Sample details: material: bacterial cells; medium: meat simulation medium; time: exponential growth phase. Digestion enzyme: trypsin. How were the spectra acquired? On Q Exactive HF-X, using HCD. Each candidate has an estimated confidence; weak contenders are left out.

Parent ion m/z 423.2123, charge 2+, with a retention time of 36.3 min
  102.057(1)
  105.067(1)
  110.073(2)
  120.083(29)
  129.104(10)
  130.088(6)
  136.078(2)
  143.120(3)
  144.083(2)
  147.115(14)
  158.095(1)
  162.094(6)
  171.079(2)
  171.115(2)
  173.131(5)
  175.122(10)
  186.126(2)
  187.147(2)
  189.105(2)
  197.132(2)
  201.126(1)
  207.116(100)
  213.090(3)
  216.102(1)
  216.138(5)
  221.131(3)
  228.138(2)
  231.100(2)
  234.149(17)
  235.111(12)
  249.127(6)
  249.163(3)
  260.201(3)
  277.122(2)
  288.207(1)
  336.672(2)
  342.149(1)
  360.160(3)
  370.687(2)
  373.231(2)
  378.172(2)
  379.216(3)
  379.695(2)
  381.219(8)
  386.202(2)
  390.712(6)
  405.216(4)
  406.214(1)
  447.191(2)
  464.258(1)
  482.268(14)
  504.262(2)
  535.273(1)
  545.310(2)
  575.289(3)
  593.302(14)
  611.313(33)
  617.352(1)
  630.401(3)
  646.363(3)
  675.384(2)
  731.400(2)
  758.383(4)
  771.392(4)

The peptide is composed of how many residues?
Length: 7 residues.

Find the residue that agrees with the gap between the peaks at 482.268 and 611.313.
The two peaks differ by 129.045; this matches glutamate (E), residue mass 129.043.

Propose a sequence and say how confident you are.
SFETFSK
Match confidence: 0.99

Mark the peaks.
102.057 -> E immonium, 120.083 -> F immonium, 129.104 -> y1-H2O, 130.088 -> y1-NH3, 147.115 -> y1, 207.116 -> a2, 213.090 -> internal ET-H2O, 216.138 -> y2-H2O, 221.131 -> internal TF-CO, 231.100 -> internal ET, 234.149 -> y2, 235.111 -> b2, 249.127 -> internal TF, 277.122 -> internal FE, 360.160 -> internal FET-H2O, 370.687 -> y6-H2O++, 378.172 -> internal FET, 379.695 -> y6++, 381.219 -> y3, 447.191 -> b4-H2O, 464.258 -> y4-H2O, 482.268 -> y4, 593.302 -> y5-H2O, 611.313 -> y5, 758.383 -> y6

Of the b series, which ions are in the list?
b2.

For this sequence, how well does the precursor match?
Computed m/z 423.2056, giving +15.8 ppm error.

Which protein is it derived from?
Farnesyl diphosphate synthase (CNY62_09560, A0A1D2JWQ9, Brochothrix thermosphacta), residues 2 to 8; it is shared, with other genes numbering 1.

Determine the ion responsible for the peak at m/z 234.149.
The m/z 234.149 peak is y2, meaning the last 2 residues (SK), charge 1+.